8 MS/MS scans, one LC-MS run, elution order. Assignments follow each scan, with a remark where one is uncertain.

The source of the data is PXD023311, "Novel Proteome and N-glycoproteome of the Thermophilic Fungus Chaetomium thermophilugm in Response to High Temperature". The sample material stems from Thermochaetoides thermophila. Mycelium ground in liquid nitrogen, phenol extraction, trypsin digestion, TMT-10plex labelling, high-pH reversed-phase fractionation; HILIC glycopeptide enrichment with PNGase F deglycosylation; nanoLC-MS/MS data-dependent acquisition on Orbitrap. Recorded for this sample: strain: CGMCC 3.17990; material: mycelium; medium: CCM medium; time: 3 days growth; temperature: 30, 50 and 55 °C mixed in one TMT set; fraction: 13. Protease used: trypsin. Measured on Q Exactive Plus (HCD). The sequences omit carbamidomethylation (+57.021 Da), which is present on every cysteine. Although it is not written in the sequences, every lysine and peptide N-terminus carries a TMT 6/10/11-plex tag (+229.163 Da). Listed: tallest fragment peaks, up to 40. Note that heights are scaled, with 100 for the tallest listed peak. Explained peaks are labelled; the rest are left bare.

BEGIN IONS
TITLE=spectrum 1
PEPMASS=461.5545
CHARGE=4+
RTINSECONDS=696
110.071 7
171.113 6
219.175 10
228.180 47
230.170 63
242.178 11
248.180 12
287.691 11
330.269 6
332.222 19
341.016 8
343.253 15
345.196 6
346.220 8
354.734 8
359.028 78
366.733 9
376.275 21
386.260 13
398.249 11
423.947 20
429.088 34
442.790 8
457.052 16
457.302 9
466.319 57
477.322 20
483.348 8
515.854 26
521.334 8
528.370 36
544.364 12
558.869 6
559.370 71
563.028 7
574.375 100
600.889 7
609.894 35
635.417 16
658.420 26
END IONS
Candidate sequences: not identified

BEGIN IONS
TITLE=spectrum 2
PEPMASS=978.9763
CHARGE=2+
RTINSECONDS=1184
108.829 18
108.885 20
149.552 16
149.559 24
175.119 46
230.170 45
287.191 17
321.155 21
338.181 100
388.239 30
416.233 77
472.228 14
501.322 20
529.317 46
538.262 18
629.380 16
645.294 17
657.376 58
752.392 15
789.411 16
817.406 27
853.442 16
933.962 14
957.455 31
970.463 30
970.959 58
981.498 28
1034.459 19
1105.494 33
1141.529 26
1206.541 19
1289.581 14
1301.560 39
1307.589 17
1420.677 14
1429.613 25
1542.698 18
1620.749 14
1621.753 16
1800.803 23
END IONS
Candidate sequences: none found

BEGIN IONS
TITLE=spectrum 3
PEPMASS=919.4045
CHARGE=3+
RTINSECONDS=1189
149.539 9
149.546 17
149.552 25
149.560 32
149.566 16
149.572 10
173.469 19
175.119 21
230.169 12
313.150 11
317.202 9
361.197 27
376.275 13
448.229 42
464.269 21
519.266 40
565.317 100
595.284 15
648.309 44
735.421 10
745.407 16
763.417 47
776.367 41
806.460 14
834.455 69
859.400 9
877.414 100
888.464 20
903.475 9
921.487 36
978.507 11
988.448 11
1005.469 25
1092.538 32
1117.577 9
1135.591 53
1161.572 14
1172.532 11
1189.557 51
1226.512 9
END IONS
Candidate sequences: none found

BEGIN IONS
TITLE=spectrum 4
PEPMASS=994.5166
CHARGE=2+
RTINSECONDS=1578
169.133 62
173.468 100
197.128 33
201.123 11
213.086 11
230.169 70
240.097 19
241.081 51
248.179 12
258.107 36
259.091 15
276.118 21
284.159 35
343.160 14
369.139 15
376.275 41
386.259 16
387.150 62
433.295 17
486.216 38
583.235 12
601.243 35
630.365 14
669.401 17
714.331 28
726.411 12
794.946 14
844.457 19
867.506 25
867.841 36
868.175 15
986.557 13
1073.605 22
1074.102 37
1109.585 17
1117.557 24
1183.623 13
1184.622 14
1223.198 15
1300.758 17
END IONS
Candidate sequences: unassigned

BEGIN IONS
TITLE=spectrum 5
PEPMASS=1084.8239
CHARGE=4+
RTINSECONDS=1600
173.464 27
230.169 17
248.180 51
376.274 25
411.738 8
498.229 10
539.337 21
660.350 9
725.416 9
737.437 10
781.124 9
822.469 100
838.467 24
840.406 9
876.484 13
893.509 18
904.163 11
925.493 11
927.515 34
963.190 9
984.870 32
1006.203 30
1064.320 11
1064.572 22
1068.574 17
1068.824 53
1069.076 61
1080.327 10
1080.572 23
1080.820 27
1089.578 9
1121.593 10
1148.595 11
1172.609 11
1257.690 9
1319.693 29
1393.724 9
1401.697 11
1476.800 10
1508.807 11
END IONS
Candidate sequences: not identified

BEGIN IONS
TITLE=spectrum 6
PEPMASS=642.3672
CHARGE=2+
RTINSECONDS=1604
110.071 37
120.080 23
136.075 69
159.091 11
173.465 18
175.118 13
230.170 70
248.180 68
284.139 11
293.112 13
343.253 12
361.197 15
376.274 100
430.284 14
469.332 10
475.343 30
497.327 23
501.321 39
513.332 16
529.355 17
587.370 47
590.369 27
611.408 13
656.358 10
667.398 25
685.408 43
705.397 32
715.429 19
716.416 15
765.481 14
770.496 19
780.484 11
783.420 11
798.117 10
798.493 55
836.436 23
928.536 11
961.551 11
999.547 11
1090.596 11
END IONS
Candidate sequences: unassigned

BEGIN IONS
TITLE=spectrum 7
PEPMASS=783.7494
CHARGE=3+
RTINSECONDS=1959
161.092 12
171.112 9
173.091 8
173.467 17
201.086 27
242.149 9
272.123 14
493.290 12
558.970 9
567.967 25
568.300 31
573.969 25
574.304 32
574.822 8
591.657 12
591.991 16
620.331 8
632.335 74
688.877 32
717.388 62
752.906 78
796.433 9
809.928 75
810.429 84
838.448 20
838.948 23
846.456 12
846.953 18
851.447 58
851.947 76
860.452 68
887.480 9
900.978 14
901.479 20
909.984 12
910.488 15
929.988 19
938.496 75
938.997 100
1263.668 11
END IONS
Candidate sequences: none found

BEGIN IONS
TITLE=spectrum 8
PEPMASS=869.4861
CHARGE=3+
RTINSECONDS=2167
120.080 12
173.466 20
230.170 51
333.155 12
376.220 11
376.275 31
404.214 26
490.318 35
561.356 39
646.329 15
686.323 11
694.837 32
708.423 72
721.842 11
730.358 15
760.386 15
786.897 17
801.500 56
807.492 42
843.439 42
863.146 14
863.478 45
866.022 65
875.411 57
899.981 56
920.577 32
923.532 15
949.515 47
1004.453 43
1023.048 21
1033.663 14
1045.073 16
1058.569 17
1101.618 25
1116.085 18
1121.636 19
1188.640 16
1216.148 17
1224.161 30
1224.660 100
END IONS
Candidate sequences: none found